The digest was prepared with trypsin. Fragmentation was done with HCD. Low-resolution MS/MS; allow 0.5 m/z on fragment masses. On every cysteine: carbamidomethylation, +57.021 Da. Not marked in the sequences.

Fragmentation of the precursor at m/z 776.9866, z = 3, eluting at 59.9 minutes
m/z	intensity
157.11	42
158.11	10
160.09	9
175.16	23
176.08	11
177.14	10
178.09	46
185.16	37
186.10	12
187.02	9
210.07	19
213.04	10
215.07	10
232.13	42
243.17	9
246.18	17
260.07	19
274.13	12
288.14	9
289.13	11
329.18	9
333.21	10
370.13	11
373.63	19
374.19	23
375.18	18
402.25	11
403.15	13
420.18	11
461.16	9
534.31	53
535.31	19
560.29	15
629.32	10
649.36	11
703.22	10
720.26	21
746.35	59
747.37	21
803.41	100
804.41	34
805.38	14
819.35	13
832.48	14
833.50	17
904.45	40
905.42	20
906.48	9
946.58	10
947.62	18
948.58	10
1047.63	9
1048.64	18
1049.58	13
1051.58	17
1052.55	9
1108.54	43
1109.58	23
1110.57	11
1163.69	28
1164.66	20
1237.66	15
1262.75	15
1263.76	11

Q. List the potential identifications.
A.
#1 CVDGQCVCLEGFTGPDCAQR	almost certain, 99%

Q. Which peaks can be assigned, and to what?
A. y1-H2O+ (157.11), y1+ (175.16), a2+ (232.13), b2+ (260.07), y3+ (374.19), y7++ (402.25), y4+ (534.31), y4+ iso1 (535.31), b5+ (560.29), y5+ (649.36), b6-NH3+ (703.22), b6+ (720.26), y6+ (746.35), y6+ iso1 (747.37), y7+ (803.41), y7+ iso1 (804.41), b7+ (819.35), y8+ (904.45), y8+ iso1 (905.42), y9+ (1051.58), y9+ iso1 (1052.55), y10+ (1108.54), y10+ iso1 (1109.58), y11+ (1237.66)

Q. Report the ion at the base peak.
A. The ion y7+ accounts for m/z 803.41: the last 7 residues (GPDCAQR), charge 1+.

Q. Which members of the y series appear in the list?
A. y1, y3, y4, y5, y6, y7, y8, y9, y10 and y11.